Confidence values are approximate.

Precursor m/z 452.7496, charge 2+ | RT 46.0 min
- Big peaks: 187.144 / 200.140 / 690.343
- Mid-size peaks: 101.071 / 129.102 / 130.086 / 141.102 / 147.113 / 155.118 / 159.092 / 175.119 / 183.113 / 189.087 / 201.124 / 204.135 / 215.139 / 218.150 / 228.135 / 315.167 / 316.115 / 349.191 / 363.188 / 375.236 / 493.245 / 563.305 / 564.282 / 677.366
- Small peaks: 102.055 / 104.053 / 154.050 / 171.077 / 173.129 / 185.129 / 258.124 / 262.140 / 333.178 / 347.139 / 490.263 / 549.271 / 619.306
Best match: NIIAGSMAK (confidence 0.99)
Monoisotopic mass: 903.4848 Da; Precursor error: -0.2 ppm; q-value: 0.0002; Species: Fusobacterium nucleatum; Neutral mass: 903.485 Da
Annotation: a2+ = 200.140, y1+ = 147.113, y2+ = 218.150, y1-H2O+ = 129.102, y6+ = 564.282, b2+ = 228.135, y7+ = 677.366, y1-NH3+ = 130.086, y3+ = 349.191, y5+ = 493.245, y2-NH3+ = 201.124, M immonium = 104.053, int AGSM = 347.139

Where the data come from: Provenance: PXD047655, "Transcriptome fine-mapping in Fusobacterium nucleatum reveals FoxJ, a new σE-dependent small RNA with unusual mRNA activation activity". Sample organism: Fusobacterium nucleatum subsp. nucleatum ATCC 23726. Conditions of this sample: strain: ATCC 23726; material: cells; genome: NZ_CP028109.1. The protease here was trypsin. Instrument and fragmentation method: Orbitrap Fusion, HCD.